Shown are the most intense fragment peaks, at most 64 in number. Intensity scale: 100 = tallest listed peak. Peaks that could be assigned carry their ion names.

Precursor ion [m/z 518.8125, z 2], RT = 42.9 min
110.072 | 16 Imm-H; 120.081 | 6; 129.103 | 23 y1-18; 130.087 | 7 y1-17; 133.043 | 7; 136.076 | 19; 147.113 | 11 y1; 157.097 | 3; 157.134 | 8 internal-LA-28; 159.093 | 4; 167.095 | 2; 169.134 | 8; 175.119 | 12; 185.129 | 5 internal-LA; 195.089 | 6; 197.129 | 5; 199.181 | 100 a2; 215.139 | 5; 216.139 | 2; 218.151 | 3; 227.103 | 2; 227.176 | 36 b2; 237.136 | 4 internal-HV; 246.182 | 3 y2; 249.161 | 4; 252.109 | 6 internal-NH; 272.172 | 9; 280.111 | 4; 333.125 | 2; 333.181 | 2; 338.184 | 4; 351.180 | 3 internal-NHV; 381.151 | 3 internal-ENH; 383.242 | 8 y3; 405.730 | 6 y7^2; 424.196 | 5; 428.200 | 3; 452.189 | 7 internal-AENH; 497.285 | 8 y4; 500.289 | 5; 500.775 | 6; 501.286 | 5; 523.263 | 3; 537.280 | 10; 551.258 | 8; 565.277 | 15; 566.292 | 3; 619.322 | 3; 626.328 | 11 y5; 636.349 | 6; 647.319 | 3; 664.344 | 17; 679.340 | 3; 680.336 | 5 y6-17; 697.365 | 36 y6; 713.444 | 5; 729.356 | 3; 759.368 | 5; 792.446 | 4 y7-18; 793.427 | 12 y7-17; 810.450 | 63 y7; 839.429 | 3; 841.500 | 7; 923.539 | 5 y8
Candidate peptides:
1) LILAENHVK - 0.99
Mass error: +2.7 ppm; Share of listed intensity explained: 63%; Bonds covered: 8 of 8; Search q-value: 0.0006; Protein's organism: Bombyx mori; Neutral mass: 1035.610 Da; Residues the ladder does not order: none

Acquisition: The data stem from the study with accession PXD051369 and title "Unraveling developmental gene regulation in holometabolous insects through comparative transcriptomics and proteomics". The material is from Bombyx mori. The sample: material: whole animal; time: pupa, day 3 post-pupation; stage: pupa. Cleavage enzyme: trypsin. For these measurements the instrument was Orbitrap Exploris 480 and fragmentation was done by HCD.